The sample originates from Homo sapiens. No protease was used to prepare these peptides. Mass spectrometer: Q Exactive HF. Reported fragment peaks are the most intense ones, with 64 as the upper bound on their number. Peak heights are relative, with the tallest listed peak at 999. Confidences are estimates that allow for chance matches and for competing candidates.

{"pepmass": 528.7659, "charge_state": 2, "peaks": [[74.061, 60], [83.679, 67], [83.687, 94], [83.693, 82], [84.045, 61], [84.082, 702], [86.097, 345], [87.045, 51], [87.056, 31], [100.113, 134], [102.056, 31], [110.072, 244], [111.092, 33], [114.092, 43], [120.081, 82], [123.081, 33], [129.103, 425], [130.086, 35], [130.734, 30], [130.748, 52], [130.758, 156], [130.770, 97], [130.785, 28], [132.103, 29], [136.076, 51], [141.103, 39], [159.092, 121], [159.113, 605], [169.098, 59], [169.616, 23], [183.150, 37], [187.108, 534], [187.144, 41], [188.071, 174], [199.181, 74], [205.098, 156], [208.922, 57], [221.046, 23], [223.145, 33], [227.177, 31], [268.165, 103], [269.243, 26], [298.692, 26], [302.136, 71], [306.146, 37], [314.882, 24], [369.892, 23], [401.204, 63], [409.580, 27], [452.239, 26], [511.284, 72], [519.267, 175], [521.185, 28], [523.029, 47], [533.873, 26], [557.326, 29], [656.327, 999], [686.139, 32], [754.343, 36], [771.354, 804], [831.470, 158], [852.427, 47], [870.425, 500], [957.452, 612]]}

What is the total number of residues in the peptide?
9 amino acid residues.

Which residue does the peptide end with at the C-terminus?
That is tryptophan (W).

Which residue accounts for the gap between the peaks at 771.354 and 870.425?
Spacing 99.071 -> valine (V), residue mass 99.068.

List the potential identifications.
VSVDHRGTW (very strong, 99%)

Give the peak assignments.
656.33 [y5]; 771.35 [y6]; 957.45 [y8]; 159.11 [a2]; 187.11 [b2]; 870.43 [y7]; 110.07 [immonium H]; 519.27 [y4]; 205.10 [y1]; 159.09 [immonium W]; 268.17 [b3-H2O]; 302.14 [internal SVD]; 401.20 [b4]; 74.06 [immonium T]; 169.10 [b2-H2O]; 852.43 [b8]; 306.15 [y2]; 452.24 [internal HRGT]

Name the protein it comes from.
Translocon-associated protein subunit delta (SSR4, P51571), residues 134 to 142.

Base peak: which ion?
m/z 656.327: y5, the last 5 residues (HRGTW), charge 1+.